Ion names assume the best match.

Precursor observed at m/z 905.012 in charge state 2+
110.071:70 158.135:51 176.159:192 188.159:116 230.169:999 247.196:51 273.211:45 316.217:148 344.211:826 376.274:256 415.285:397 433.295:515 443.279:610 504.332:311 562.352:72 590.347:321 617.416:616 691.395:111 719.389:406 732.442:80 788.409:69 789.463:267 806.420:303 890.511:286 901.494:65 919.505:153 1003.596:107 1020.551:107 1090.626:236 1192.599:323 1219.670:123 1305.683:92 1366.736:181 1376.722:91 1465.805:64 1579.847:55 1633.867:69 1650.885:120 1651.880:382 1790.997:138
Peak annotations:
- y1, 376.27
- y2, 433.30
- y3, 504.33
- y4, 617.42
- y5, 732.44
- y6, 789.46
- y7, 890.51
- y8, 1003.60
- y9, 1090.63
- y10, 1219.67
- y11, 1366.74
- y12, 1465.81
- b1, 344.21
- b2, 443.28
- b3, 590.35
- b4, 719.39
- b5, 806.42
- b6, 919.51
- b7, 1020.55
- b9, 1192.60
- b10, 1305.68
- b11, 1376.72
- b5-18, 788.41
- b6-18, 901.49
- a1, 316.22
- a2, 415.29
- a3, 562.35
- a4, 691.40
- cleaved tag, 230.17
Candidates:
* [+229.1629]-NVFESLTGDLAGK[+229.1629], 0.99
Mods: a TMT 6/10/11-plex tag on the N-terminus and a TMT 6/10/11-plex tag on K13
Molecular formula: C75[13C]8H135N17[15N]2O25
Intensity explained: 86%
Bond coverage: 12 of 12
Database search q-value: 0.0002

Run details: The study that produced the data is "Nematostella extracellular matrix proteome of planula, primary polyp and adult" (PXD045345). Sample source (organism): Nematostella vectensis. Sample details: material: decellularized mesoglea (extracellular matrix). Digested with trypsin. Note that the instrument was Q Exactive.